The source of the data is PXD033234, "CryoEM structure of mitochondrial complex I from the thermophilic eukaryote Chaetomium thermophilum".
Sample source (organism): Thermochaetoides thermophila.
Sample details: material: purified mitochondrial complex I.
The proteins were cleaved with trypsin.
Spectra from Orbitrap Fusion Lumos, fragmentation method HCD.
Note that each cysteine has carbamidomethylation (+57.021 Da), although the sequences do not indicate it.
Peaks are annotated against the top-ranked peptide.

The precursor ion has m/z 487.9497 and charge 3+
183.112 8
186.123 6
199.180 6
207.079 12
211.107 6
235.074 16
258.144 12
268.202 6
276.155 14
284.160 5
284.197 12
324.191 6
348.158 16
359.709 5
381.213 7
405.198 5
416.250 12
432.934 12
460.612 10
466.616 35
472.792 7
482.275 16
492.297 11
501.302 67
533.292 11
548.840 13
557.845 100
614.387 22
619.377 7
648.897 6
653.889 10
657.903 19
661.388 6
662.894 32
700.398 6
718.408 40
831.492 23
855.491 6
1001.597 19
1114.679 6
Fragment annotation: y2 = 276.155, y3 = 405.198, y4 = 533.292, y5 = 661.388, y6 = 718.408, y6^2+ = 359.709, y7 = 831.492, y7^2+ = 416.250, y8^2+ = 472.792, y9 = 1001.597, y9^2+ = 501.302, y10 = 1114.679, y10^2+ = 557.845, y11^2+ = 614.387, y12^2+ = 657.903, b2 = 235.074, b3 = 348.158, y2-H2O = 258.144, y6-H2O = 700.398, y9-H2O^2+ = 492.297, y10-H2O^2+ = 548.840, y12-H2O^2+ = 648.897, b3-CH4SO = 284.160, a2 = 207.079, parent-CH4SO^3+ = 466.616, parent-NH3^3+ = 482.275, int. GK = 186.123, int. ILG = 284.197
Sequence: M(ox)SILGLLGKKEEK
Probability: 0.99
Chemical formula: C64H116N16O20S; Calculated monoisotopic mass: 1460.8273 Da; Precursor mass error: +0.0 ppm; Cleavages seen: 11 of 12; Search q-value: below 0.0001; From protein: Meiotic expression up-regulated protein 6 PH domain-containing protein (CTHT_0073550, G0SHV9); Residues: 294-306; Taxon: Chaetomium thermophilum; Observed mass: 1460.827 Da; Residues whose order the peaks leave open: E12-K13